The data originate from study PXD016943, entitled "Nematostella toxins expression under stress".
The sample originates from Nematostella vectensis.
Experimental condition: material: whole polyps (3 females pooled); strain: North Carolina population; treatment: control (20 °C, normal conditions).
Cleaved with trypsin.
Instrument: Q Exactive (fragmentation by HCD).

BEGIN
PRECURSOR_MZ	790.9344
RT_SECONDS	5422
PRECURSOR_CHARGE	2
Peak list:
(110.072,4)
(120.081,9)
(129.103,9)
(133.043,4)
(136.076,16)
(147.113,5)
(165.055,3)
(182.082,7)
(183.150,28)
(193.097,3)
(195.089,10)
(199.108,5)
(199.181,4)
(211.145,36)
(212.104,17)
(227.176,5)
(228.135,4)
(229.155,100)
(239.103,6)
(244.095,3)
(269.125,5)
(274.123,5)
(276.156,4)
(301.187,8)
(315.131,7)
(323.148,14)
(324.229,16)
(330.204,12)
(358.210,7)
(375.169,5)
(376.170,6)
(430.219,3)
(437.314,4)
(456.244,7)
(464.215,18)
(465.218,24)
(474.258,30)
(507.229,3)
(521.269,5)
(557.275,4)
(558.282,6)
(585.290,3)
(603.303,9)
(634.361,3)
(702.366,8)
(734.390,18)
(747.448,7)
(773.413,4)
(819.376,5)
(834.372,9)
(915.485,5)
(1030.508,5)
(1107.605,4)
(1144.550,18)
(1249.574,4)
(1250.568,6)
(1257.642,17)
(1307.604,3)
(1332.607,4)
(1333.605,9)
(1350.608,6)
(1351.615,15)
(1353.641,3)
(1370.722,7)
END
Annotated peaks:
* 147.113 = y1
* 276.156 = y2
* 474.258 = y4
* 603.303 = y5
* 702.366 = y6
* 915.485 = y8
* 1030.508 = y9
* 1144.550 = y10
* 1257.642 = y11
* 1370.722 = y12
* 734.390 = y13 2+
* 211.145 = b2
* 324.229 = b3
* 437.314 = b4
* 1107.605 = b10
* 129.103 = y1-H2O
* 456.244 = y4-H2O
* 585.290 = y5-H2O
* 183.150 = a2
What it could be:
1. IPILNDNVVEPTEK [99%]
Mods: none; Formula: C70H117N17O24; Error: +5.4 ppm; Matched intensity: 36%; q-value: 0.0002; Organism: Nematostella vectensis; Neutral mass: 1579.854 Da; Order not fixed by the main ion series: N7-V8, P11-T12